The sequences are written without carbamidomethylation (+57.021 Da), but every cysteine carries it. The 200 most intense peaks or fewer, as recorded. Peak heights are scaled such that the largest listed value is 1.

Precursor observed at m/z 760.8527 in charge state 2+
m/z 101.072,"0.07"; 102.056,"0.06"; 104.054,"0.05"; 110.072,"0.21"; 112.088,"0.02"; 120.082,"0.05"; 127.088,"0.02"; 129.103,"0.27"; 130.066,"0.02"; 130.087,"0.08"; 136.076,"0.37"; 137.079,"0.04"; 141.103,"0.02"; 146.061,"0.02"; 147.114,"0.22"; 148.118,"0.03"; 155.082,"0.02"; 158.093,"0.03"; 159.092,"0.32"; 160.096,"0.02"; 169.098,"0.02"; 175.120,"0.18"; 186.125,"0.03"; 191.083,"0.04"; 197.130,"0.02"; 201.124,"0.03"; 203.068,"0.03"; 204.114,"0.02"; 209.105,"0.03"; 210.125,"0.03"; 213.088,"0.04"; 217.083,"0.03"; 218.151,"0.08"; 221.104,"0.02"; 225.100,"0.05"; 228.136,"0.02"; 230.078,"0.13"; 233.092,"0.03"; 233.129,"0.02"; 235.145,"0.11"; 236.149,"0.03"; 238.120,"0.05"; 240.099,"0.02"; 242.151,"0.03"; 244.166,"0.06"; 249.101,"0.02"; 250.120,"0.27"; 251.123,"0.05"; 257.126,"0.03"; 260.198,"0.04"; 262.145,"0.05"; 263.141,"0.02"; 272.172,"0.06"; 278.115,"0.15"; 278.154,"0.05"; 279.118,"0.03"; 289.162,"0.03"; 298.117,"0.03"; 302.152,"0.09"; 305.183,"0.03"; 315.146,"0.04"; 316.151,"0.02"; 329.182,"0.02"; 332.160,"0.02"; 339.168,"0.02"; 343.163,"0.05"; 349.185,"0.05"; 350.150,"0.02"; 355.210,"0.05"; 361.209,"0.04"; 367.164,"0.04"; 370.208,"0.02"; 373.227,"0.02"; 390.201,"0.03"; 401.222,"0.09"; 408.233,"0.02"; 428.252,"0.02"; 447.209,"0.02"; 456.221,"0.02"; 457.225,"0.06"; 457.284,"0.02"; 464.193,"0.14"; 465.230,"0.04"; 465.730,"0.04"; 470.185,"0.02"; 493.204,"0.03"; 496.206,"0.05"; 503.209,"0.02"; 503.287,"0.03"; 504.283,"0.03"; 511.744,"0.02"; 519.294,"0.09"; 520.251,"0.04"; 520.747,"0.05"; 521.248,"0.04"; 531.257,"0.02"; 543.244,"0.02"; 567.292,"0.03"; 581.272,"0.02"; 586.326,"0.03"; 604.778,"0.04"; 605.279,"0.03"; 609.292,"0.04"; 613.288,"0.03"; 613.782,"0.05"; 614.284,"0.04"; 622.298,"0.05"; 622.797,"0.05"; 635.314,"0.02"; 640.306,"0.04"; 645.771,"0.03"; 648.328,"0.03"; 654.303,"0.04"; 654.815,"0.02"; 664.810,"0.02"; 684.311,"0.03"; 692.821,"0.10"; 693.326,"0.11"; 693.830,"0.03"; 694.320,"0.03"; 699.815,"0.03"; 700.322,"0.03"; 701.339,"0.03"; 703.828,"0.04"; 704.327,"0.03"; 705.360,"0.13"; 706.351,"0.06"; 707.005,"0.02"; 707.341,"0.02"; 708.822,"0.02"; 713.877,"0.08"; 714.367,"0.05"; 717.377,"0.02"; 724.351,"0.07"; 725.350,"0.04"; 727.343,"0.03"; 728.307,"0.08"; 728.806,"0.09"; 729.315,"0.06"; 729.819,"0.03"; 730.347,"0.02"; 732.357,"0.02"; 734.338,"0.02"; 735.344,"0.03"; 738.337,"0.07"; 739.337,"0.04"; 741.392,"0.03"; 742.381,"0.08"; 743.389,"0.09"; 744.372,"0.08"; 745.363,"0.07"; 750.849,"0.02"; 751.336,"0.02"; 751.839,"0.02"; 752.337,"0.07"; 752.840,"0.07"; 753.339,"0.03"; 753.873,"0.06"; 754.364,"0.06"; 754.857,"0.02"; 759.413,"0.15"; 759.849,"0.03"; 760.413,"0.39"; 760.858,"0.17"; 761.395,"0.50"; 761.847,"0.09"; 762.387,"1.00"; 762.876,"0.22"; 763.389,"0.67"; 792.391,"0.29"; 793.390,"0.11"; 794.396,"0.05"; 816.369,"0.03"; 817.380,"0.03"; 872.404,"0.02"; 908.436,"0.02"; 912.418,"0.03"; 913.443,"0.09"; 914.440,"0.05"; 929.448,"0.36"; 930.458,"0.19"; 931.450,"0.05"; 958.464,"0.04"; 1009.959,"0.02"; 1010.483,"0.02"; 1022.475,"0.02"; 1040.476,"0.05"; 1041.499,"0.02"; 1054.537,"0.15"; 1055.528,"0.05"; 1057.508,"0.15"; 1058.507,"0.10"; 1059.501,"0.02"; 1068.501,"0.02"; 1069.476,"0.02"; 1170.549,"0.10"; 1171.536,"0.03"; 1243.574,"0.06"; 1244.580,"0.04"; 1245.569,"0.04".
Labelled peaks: 175.120 y1 +R, 349.185 y3 +SS, 519.294 y5 +GI, 648.328 y6 +E, 705.360 y7 +G, 792.391 y8 +S, 929.448 y9 +H, 465.230 y9^2, 1057.508 y10 +Q, 1243.574 y11 +W, 622.298 y11^2, 703.828 y12^2 +Y, 278.115 b2 +NY, 464.193 b3 +W, 158.093 y1-NH3, 332.160 y3-NH3, 912.418 y9-NH3, 456.221 y9-H2O^2, 1040.476 y10-NH3, 520.251 y10-H2O^2, 520.747 y10-NH3^2, 613.288 y11-H2O^2, 613.782 y11-NH3^2, 493.204 b8-NH3^2, 250.120 a2, 751.839 precursor-H2O^2, 752.337 precursor-NH3^2, 101.072 immonium Q, 102.056 immonium E, 110.072 immonium H, 112.088 immonium R-NH3, 136.076 immonium Y, 159.092 immonium W, 137.079 immonium Y M+1, 160.096 immonium W M+1, 251.123 a2 M+1, 279.118 b2 M+1, 465.730 y9^2 M+1, 521.248 y10-NH3^2 M+1, 614.284 y11-NH3^2 M+1, 622.797 y11^2 M+1, 704.327 y12^2 M+1, 752.840 precursor-NH3^2 M+1, 753.339 precursor-NH3^2 M+2, 793.390 y8 M+1, 794.396 y8 M+2, 930.458 y9 M+1, 1058.507 y10 M+1, 1059.501 y10 M+2, 1244.580 y11 M+1
Sequences that fit:
  NYWQHSGEGISSR (0.99)
Molecular formula: C65H93N21O22 | Calculated monoisotopic mass: 1519.6804 Da | Backbone bonds with an ion: 10 of 12 | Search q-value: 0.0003 | Species: Candida albicans

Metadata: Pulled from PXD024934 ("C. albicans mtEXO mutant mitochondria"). Sample organism: Candida albicans. Recorded for this sample: material: isolated mitochondria; extract: FASP trypsin digest. Proteolytic enzyme: trypsin. MS/MS on LTQ Orbitrap Elite, fragmentation by HCD.